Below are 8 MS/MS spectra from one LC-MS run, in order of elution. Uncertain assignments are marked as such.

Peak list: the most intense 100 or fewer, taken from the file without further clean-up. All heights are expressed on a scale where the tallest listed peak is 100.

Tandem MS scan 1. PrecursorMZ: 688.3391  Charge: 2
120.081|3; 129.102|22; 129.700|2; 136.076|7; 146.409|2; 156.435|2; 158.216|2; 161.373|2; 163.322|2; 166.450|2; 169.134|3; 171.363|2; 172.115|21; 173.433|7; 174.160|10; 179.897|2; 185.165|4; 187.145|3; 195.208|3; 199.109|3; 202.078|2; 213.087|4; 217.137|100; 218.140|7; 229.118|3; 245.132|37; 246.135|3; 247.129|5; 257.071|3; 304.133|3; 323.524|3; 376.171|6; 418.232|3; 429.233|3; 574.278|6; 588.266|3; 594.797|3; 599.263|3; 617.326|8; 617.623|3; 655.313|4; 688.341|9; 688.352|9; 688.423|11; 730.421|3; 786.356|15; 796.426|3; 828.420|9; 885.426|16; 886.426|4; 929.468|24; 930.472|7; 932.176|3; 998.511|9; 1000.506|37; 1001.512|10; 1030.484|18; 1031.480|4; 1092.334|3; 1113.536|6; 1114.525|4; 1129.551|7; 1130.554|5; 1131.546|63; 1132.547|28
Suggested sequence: MIMATNRPDVLD [0.99]
Monoisotopic mass: 1374.6636 Da; Error: +0.1 ppm; Cleavages seen: 6 of 11; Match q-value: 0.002
Peak assignments: 213.087 = int PD, 217.137 = a2, 218.140 = a2 M+1, 229.118 = y2-H2O, 245.132 = b2, 246.135 = b2 M+1, 247.129 = y2, 304.133 = int MAT, 376.171 = b3, 688.341 = parent++, 828.420 = y7, 929.468 = y8, 930.472 = y8 M+1, 1000.506 = y9, 1001.512 = y9 M+1, 1030.484 = b9, 1031.480 = b9 M+1, 1113.536 = y10-H2O, 1114.525 = y10-NH3, 1129.551 = b10, 1130.554 = b10 M+1, 1131.546 = y10, 1132.547 = y10 M+1

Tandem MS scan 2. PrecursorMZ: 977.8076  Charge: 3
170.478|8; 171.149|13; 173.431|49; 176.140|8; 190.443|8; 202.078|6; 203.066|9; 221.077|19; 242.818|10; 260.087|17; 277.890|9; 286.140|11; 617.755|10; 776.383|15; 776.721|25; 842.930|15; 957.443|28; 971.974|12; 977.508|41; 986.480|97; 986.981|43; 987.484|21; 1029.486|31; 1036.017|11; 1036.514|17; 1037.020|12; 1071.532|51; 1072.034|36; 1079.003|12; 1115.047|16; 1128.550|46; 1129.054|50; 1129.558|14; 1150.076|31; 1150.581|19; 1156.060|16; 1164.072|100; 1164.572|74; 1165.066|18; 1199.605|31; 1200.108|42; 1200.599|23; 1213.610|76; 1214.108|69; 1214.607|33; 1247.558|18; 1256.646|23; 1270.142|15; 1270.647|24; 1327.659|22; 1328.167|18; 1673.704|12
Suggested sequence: VVDSMTNNLRPTRAEATDVANAVLDGSD [0.90]
Monoisotopic mass: 2930.4040 Da; Error: -1.0 ppm; Cleavages seen: 11 of 27; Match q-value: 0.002
Peak assignments: 171.149 = a2, 203.066 = y2-H2O, 221.077 = y2, 260.087 = y3-H2O, 286.140 = int DVA, 842.930 = b15++, 957.443 = b9-NH3, 986.480 = b18++, 986.981 = b18++ M+1, 987.484 = b18++ M+2, 1036.017 = b19++, 1036.514 = b19++ M+1, 1037.020 = b19++ M+2, 1071.532 = b20++, 1072.034 = b20++ M+1, 1128.550 = b21++, 1129.054 = b21++ M+1, 1129.558 = b21++ M+2, 1150.076 = y22++, 1150.581 = y22++ M+1, 1164.072 = b22++, 1164.572 = b22++ M+1, 1165.066 = b22++ M+2, 1213.610 = b23++, 1214.108 = b23++ M+1, 1214.607 = b23++ M+2, 1247.558 = y13, 1270.142 = b24++, 1270.647 = b24++ M+1, 1327.659 = b25++, 1328.167 = b25++ M+1

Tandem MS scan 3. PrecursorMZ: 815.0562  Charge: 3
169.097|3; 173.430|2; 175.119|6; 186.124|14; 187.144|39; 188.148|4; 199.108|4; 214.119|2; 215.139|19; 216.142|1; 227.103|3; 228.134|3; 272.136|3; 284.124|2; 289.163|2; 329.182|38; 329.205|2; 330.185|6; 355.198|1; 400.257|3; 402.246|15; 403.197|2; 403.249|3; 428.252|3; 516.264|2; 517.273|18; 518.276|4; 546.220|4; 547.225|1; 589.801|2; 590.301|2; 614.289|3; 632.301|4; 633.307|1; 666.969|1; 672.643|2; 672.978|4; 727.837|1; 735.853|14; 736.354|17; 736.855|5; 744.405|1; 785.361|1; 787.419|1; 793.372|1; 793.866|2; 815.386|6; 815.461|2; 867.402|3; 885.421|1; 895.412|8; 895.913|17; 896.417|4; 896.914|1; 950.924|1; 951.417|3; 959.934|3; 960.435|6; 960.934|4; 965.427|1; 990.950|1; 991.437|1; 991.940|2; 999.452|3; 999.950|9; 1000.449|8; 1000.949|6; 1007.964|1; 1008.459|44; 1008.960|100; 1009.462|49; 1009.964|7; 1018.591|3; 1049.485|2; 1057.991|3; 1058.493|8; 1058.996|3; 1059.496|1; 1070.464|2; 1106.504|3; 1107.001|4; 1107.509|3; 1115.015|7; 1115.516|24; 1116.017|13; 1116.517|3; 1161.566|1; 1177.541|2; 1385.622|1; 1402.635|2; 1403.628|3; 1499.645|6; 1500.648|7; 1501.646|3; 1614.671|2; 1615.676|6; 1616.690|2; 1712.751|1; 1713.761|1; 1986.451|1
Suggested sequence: TINVPEGFDYELYNRN[+0.9840]DINR [0.90]; else TINVPEGFDYELYN[+0.9840]RNDINR [0.10]
Too few site-determining ions to place the modification firmly.
Monoisotopic mass: 2442.1452 Da; Error: +0.7 ppm; Cleavages seen: 13 of 19; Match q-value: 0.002
Peak assignments (top candidate): 175.119 = y1, 186.124 = int NV-CO, 187.144 = a2, 188.148 = a2 M+1, 199.108 = int PE-CO, 214.119 = int NV, 215.139 = b2, 216.142 = b2 M+1, 227.103 = int PE, 228.134 = int IN, 272.136 = y2-NH3, 284.124 = int PEG, 289.163 = y2, 329.182 = b3, 330.185 = b3 M+1, 400.257 = a4, 402.246 = y3, 403.249 = y3 M+1, 428.252 = b4, 517.273 = y4, 518.276 = y4 M+1, 546.220 = int PEGFD, 547.225 = int PEGFD M+1, 589.801 = y9++, 590.301 = y9++ M+1, 614.289 = y5-H2O, 632.301 = y5, 633.307 = y5 M+1, 735.853 = y11++, 736.354 = y11++ M+1, 736.855 = y11++ M+2, 793.372 = y12++, 793.866 = y12++ M+1, 885.421 = y7-NH3, 895.412 = y14++, 895.913 = y14++ M+1, 896.417 = y14++ M+2, 896.914 = y14++ M+3, 950.924 = y15-H2O++, 951.417 = y15-NH3++, 959.934 = y15++, 960.435 = y15++ M+1, 960.934 = y15++ M+2, 999.452 = y16-H2O++, 999.950 = y16-NH3++, 1000.449 = y16-NH3++ M+1, 1000.949 = y16-NH3++ M+2, 1008.459 = y16++, 1008.960 = y16++ M+1, 1009.462 = y16++ M+2, 1009.964 = y16++ M+3, 1049.485 = y17-NH3++, 1057.991 = y17++, 1106.504 = y18-NH3++, 1107.001 = y18-NH3++ M+1, 1107.509 = y18-NH3++ M+2, 1115.015 = y18++, 1161.566 = y9-NH3

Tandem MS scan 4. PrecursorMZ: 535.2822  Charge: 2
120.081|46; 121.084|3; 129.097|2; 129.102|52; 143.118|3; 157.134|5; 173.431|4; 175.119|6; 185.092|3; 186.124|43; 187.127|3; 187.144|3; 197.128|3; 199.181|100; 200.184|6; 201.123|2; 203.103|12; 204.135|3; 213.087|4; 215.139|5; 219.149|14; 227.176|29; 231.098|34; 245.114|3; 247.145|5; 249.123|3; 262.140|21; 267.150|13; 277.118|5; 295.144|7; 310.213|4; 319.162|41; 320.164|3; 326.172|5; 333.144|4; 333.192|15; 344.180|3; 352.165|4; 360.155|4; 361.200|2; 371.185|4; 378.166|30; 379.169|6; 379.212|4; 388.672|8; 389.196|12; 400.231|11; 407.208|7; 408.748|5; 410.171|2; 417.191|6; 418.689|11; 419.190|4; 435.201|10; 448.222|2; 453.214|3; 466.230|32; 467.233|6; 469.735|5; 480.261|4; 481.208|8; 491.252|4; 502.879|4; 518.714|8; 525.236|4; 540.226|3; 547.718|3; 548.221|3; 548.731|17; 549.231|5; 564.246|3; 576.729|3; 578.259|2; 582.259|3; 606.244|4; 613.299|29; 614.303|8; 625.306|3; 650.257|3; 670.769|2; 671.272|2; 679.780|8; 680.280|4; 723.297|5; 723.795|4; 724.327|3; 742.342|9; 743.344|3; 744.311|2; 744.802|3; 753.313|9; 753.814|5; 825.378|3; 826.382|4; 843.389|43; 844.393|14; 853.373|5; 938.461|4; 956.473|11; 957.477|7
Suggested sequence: ILTEFFGKD [0.99]
Monoisotopic mass: 1068.5492 Da; Error: +0.6 ppm; Cleavages seen: 7 of 8; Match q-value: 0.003
Peak assignments: 120.081 = F immonium, 121.084 = F immonium M+1, 186.124 = int GK, 187.127 = int GK M+1, 187.144 = int LT-CO, 197.128 = int LT-H2O, 199.181 = a2, 200.184 = a2 M+1, 203.103 = int TE-CO, 213.087 = int TE-H2O, 215.139 = int LT, 227.176 = b2, 231.098 = int TE, 245.114 = y2-NH3, 249.123 = int EF-CO, 262.140 = y2, 267.150 = int FF-CO, 277.118 = int EF, 295.144 = int FF, 310.213 = b3-H2O, 319.162 = y3, 320.164 = y3 M+1, 326.172 = int LTE-H2O, 333.192 = int FGK, 344.180 = int LTE, 352.165 = int FFG, 360.155 = int TEF-H2O, 378.166 = int TEF, 379.169 = int TEF M+1, 448.222 = y4-H2O, 466.230 = y4, 467.233 = y4 M+1, 469.735 = y8-H2O++, 480.261 = int FFGK, 481.208 = int EFFG, 491.252 = int LTEF, 525.236 = int TEFF, 613.299 = y5, 614.303 = y5 M+1, 724.327 = y6-H2O, 742.342 = y6, 743.344 = y6 M+1, 825.378 = y7-H2O, 843.389 = y7, 844.393 = y7 M+1, 938.461 = y8-H2O, 956.473 = y8, 957.477 = y8 M+1

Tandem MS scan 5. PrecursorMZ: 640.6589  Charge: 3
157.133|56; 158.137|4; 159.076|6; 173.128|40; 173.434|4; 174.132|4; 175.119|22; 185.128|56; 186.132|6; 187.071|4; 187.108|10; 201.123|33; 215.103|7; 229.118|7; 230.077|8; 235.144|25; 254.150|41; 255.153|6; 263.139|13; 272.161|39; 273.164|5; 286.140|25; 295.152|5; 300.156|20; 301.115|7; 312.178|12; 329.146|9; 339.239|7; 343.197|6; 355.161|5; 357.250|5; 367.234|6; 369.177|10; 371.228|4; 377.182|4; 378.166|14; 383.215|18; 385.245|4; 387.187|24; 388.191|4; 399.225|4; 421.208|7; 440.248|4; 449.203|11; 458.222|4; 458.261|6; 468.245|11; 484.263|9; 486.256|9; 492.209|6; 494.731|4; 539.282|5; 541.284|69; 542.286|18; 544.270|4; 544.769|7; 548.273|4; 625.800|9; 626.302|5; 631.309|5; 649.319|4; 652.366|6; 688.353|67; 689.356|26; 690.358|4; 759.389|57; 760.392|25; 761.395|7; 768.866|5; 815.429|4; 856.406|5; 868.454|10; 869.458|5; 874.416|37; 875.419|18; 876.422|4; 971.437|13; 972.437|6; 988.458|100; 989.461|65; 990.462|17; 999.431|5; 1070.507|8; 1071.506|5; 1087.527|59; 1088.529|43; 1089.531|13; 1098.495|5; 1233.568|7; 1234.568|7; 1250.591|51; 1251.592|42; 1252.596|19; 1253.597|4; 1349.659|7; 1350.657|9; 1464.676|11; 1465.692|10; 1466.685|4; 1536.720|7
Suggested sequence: LASLADVYVNDAFGTAHR [0.75]; else something unlisted [0.25]
Peak assignments: 157.133 = a2, 158.137 = a2 M+1, 159.076 = int AS, 173.128 = int SL-CO, 174.132 = int SL-CO M+1, 175.119 = y1, 185.128 = b2, 186.132 = b2 M+1, 187.071 = int AD, 187.108 = int DV-CO, 201.123 = int SL, 215.103 = int DV, 230.077 = int ND, 235.144 = int VY-CO, 254.150 = b3-H2O, 255.153 = b3-H2O M+1, 263.139 = int VY, 272.161 = b3, 273.164 = b3 M+1, 286.140 = int ADV, 295.152 = y2-NH3, 300.156 = int LAD, 301.115 = int NDA, 312.178 = y2, 329.146 = int VND, 343.197 = int ASLA, 357.250 = a4, 367.234 = b4-H2O, 377.182 = int YVN, 378.166 = int DVY, 383.215 = y3, 385.245 = b4, 387.187 = int SLAD, 388.191 = int SLAD M+1, 399.225 = int LADV, 449.203 = int ADVY, 484.263 = y4, 492.209 = int YVND, 494.731 = y9++, 541.284 = y5, 542.286 = y5 M+1, 544.270 = y10++, 625.800 = y11++, 626.302 = y11++ M+1, 652.366 = b7-H2O, 688.353 = y6, 689.356 = y6 M+1, 690.358 = y6 M+2, 759.389 = y7, 760.392 = y7 M+1, 761.395 = y7 M+2, 815.429 = b8-H2O, 856.406 = y8-H2O, 874.416 = y8, 875.419 = y8 M+1, 876.422 = y8 M+2, 971.437 = y9-NH3, 972.437 = y9-NH3 M+1, 988.458 = y9, 989.461 = y9 M+1, 990.462 = y9 M+2, 1070.507 = y10-NH3, 1071.506 = y10-NH3 M+1, 1087.527 = y10, 1088.529 = y10 M+1, 1089.531 = y10 M+2, 1233.568 = y11-NH3, 1234.568 = y11-NH3 M+1, 1250.591 = y11, 1251.592 = y11 M+1, 1252.596 = y11 M+2, 1253.597 = y11 M+3, 1349.659 = y12, 1350.657 = y12 M+1, 1464.676 = y13, 1465.692 = y13 M+1, 1466.685 = y13 M+2

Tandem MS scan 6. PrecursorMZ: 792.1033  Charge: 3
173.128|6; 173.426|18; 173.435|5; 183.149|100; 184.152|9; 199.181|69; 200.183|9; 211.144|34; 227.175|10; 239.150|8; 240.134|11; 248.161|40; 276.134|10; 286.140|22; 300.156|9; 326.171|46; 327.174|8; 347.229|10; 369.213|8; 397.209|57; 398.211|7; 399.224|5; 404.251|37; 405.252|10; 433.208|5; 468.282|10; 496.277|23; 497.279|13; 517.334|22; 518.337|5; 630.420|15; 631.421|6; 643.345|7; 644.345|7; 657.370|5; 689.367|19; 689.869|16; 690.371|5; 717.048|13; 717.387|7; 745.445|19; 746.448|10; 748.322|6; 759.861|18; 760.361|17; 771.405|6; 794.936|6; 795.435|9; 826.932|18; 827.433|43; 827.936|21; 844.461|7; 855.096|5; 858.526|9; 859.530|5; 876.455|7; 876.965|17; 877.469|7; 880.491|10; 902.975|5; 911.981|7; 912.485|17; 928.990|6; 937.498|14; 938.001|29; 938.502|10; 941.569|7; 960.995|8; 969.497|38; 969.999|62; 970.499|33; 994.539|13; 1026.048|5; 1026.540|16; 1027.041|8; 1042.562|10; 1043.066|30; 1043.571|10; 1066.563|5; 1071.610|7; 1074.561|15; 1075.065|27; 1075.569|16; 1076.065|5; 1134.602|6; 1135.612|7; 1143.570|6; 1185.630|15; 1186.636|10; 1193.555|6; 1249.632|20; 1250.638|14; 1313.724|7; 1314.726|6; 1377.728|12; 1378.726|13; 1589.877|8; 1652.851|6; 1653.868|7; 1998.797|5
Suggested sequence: QIPIDAVFQKDEMIDIIGVTK with an M+1 precursor [0.90]
Monoisotopic mass: 2372.2661 Da; Cleavages seen: 8 of 20; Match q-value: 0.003
Peak assignments: 248.161 = y2, 347.229 = y3, 404.251 = y4, 405.252 = y4 M+1, 517.334 = y5, 518.337 = y5 M+1, 630.420 = y6, 631.421 = y6 M+1, 745.445 = y7, 746.448 = y7 M+1, 858.526 = y8, 859.530 = y8 M+1, 994.539 = b9-H2O, 1066.563 = y19++

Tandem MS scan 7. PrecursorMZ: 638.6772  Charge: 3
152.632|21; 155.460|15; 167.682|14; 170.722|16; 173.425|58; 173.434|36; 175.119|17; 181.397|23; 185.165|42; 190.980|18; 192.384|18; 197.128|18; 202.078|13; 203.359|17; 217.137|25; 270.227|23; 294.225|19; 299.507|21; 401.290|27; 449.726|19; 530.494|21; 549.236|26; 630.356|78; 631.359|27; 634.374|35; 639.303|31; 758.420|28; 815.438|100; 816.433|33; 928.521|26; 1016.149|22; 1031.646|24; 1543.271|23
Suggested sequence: VGSGPFPTEILGQGGDLLR with an M+1 precursor [0.90]
Monoisotopic mass: 1912.0054 Da; Cleavages seen: 6 of 18; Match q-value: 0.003
Peak assignments: 175.119 = y1, 401.290 = y3, 630.356 = y6, 631.359 = y6 M+1, 758.420 = y7, 815.438 = y8, 928.521 = y9

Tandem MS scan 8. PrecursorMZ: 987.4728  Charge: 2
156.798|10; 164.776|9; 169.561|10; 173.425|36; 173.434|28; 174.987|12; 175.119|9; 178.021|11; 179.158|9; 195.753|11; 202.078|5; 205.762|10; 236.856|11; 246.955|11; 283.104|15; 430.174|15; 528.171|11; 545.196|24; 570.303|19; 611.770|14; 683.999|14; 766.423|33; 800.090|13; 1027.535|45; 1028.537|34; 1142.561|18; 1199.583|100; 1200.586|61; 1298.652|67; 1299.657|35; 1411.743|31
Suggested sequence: EGNFDIVGN[+0.9840]NFPVFFTR [0.98]
Monoisotopic mass: 1972.9319 Da; Error: -0.4 ppm; Cleavages seen: 8 of 16; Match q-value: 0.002
Peak assignments: 175.119 = y1, 283.104 = b3-H2O, 430.174 = b4-H2O, 545.196 = b5-H2O, 570.303 = y4, 766.423 = y6, 1027.535 = y8, 1028.537 = y8 M+1, 1142.561 = y9, 1199.583 = y10, 1200.586 = y10 M+1, 1298.652 = y11, 1299.657 = y11 M+1, 1411.743 = y12

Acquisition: The digesting enzyme was trypsin. Recorded with HCD fragmentation (instrument: Orbitrap Fusion).